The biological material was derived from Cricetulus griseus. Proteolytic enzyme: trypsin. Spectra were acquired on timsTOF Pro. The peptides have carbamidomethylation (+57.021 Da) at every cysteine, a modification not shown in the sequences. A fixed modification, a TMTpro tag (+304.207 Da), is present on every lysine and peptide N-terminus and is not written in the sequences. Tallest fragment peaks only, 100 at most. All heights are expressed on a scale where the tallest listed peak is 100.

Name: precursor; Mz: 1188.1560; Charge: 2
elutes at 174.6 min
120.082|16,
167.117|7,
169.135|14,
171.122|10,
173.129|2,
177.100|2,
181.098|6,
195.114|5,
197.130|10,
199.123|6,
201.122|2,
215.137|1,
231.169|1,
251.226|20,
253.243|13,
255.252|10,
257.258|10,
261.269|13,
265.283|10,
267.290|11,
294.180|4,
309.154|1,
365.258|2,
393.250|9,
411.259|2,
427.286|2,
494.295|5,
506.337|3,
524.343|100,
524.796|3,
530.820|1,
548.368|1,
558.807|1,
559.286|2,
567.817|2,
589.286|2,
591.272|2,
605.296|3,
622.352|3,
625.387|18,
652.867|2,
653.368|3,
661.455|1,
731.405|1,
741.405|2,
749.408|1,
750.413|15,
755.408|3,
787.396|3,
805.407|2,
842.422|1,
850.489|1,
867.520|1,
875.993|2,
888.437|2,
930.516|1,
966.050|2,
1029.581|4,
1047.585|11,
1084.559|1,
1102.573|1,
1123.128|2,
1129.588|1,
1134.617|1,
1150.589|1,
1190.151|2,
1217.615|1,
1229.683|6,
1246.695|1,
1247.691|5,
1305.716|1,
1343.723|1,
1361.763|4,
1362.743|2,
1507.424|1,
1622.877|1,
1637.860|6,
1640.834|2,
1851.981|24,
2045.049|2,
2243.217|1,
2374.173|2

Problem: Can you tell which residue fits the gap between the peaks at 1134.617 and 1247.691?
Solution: Peak-to-peak difference 113.074; matches leucine or isoleucine (L/I), residue mass 113.084.

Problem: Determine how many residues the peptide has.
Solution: Its length is 20 residues.

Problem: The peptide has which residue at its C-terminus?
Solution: Leucine or isoleucine (L/I)

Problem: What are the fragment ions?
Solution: 231.17 y2 +VL, 427.29 y4 +PV, 524.34 y5 +P, 625.39 y6 +T, 867.52 y8 +EI, 622.35 b3 +MSV, 750.41 b4 +Q, 1047.59 b7 +PTV, 1134.62 b8 +S, 1247.69 b9 +L, 1361.76 b11 +GG, 1637.86 b13 +FE, 1851.98 b15 +IT, 930.52 b6-H2O, 1029.58 b7-H2O, 1229.68 b9-H2O, 1343.72 b11-H2O, 167.12 internal PP-CO, 169.14 internal PV-CO, 173.13 internal TV-CO, 195.11 internal PP, 197.13 internal PV, 201.12 internal TV, 215.14 internal IT, 294.18 internal PPV, 393.25 internal PPVV, 120.08 imm(F)

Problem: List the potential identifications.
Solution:
- MSVQPTVSLGGFEITPPVVL: 0.99